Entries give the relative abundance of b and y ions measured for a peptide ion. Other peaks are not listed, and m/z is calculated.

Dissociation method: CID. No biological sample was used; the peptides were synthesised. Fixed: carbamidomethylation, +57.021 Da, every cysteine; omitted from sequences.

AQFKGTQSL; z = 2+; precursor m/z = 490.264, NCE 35
200.103	0.390 b2
219.134	0.260 y2
347.193	0.170 y3
381.201	0.050 b7^2+
424.717	0.370 b8^2+
454.745	0.100 y8^2+
475.266	0.050 b4
505.262	0.050 y5
532.288	0.010 b5
633.336	0.250 b6
761.394	0.470 b7
780.425	1.000 y7
848.426	0.110 b8

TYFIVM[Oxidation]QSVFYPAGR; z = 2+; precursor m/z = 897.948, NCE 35
303.178	0.032 y3
400.230	1.000 y4
412.187	0.159 b3
512.764	0.032 y9^2+
525.271	0.190 b4
563.294	0.810 y5
586.282	0.063 y10^2+
624.339	0.079 b5
635.816	0.048 y11^2+
692.358	0.079 y12^2+
710.362	0.746 y6
765.892	0.222 y13^2+
771.375	0.111 b6
809.430	0.222 y7
847.424	0.095 y14^2+
986.465	0.143 b8
1024.521	0.127 y9
1085.534	0.206 b9
1171.556	0.238 y10
1232.602	0.444 b10
1270.625	0.206 y11
1383.709	0.063 y12
1395.665	0.635 b11
1563.755	0.048 b13
1620.777	0.063 b14

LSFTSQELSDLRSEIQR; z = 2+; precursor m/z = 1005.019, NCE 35
303.178	0.021 y2
416.262	0.124 y3
449.239	0.021 b4
508.778	0.031 y8^2+
536.271	0.021 b5
545.304	0.031 y4
608.836	0.093 y10^2+
632.336	0.113 y5
664.330	0.052 b6
673.357	0.031 y11^2+
689.354	0.031 b12^2+
732.870	0.010 b13^2+
737.386	0.052 y12^2+
780.902	0.052 y13^2+
788.437	0.041 y6
793.373	0.062 b7
831.426	0.041 y14^2+
853.933	0.021 b15^2+
901.521	1.000 y7
904.961	0.010 y15^2+
906.457	0.052 b8
917.963	0.021 b16^2+
948.477	0.031 y16^2+
1016.548	0.010 y8
1103.580	0.031 y9
1108.516	0.124 b10
1216.664	0.031 y10
1221.600	0.021 b11
1377.701	0.062 b12
1464.733	0.041 b13
1593.776	0.103 b14
1706.859	0.021 b15
1834.918	0.052 b16

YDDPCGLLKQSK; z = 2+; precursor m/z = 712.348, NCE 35
234.145	0.010 y2
279.098	0.020 b2
362.203	0.020 y3
387.248	0.010 y7^2+
394.124	0.050 b3
467.263	0.030 y8^2+
490.298	0.050 y4
491.177	0.010 b4
515.789	1.000 y9^2+
573.303	0.280 y10^2+
603.382	0.070 y5
630.816	0.030 y11^2+
651.208	0.010 b5
716.466	0.050 y6
773.488	0.100 y7
821.313	0.040 b7
933.519	0.030 y8
934.398	0.060 b8
1030.571	0.150 y9
1062.492	0.010 b9
1145.598	0.040 y10
1190.551	0.030 b10
1277.583	0.020 b11

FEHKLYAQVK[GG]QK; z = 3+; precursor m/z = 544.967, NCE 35
207.592	0.010 b3^2+
259.158	0.010 y3^2+
271.640	0.030 b4^2+
275.171	0.060 y2
277.118	0.150 b2
308.692	0.030 y4^2+
328.182	0.020 b5^2+
372.722	0.040 y5^2+
408.240	0.050 y6^2+
409.713	0.150 b6^2+
414.177	0.170 b3
445.232	0.150 b7^2+
489.772	0.130 y7^2+
509.261	0.310 b8^2+
517.309	0.660 y3
558.795	0.180 b9^2+
610.362	0.240 y9^2+
616.378	0.440 y4
655.356	0.070 b5
678.891	1.000 y10^2+
679.864	0.940 b10^2+
743.894	0.240 b11^2+
744.436	0.230 y5
815.473	0.100 y6
818.420	0.070 b6
889.457	0.060 b7
978.537	0.010 y7
1017.515	0.030 b8
1091.621	0.030 y8
1116.584	0.030 b9

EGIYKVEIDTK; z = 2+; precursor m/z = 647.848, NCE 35
187.071	0.022 b2
248.160	0.576 y2
300.155	0.065 b3
363.187	0.076 y3
410.216	0.022 b7^2+
416.742	0.022 y7^2+
463.219	0.065 b4
466.758	0.022 b8^2+
476.271	0.163 y4
498.274	0.098 y8^2+
524.271	0.120 b9^2+
554.816	0.130 y9^2+
574.795	0.054 b10^2+
583.327	0.478 y10^2+
591.314	0.228 b5
605.314	0.228 y5
690.382	0.109 b6
704.383	0.391 y6
819.425	0.130 b7
832.477	0.250 y7
932.509	0.076 b8
995.541	0.283 y8
1047.536	1.000 b9
1148.583	0.043 b10

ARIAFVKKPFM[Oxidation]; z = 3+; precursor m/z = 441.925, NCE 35
166.053	0.227 y1
228.146	0.045 b2
313.122	0.045 y2
333.686	0.182 y5^2+
383.220	0.182 y6^2+
410.174	0.318 y3
412.267	0.364 b4
456.754	0.045 y7^2+
457.800	0.091 b8^2+
506.327	0.045 b9^2+
538.269	0.409 y4
548.815	0.045 y9^2+
559.335	1.000 b5
579.861	0.591 b10^2+
658.404	0.500 b6
666.364	0.591 y5
765.433	0.091 y6
786.498	0.136 b7
914.593	0.045 b8

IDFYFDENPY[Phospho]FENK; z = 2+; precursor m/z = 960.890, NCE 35
376.187	0.030 b3
390.198	0.060 y3
496.200	0.010 y7^2+
537.267	0.150 y4
539.250	0.030 b4
560.721	0.010 y8^2+
686.318	0.100 b5
773.300	0.120 y11^2+
780.296	0.090 y5
801.345	0.110 b6
846.835	0.190 y12^2+
877.349	1.000 y6
904.348	0.400 y13^2+
930.388	0.480 b7
991.392	0.400 y7
1044.431	0.410 b8
1120.435	0.100 y8
1141.484	0.080 b9
1235.462	0.430 y9
1382.530	0.270 y10
1384.513	0.130 b10
1531.582	0.070 b11
1545.593	0.100 y11
1660.624	0.050 b12
1774.667	0.060 b13

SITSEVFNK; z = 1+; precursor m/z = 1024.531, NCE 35
302.171	0.050 b3
389.203	0.070 b4
408.224	0.960 y3
507.293	0.940 y4
518.246	0.200 b5
617.314	0.400 b6
636.335	0.200 y5
723.367	0.620 y6
764.383	0.290 b7
824.415	1.000 y7
878.425	0.230 b8
937.499	0.050 y8

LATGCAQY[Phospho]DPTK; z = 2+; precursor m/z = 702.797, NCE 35
248.160	0.020 y2
286.176	0.030 b3
343.198	0.010 b4
345.213	0.270 y3
460.240	0.100 y4
503.228	0.050 b5
531.702	0.070 y8^2+
560.212	0.060 y9^2+
574.265	0.050 b6
610.736	1.000 y10^2+
646.255	0.090 y11^2+
831.328	0.170 y6
902.366	0.340 y7
945.354	0.060 b8
1060.380	0.210 b9
1062.396	0.080 y8
1119.418	0.230 y9
1220.465	0.050 y10
1258.481	0.040 b11

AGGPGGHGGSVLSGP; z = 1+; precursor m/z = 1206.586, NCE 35
534.242	0.120 b7
591.263	0.060 b8
648.285	0.060 b9
673.352	0.050 y8
735.317	0.100 b10
810.410	0.110 y9
834.385	0.490 b11
867.432	0.040 y10
924.453	0.040 y11
947.469	1.000 b12
1021.506	0.230 y12
1034.501	0.700 b13
1078.528	0.470 y13
1091.523	0.680 b14
1135.549	0.020 y14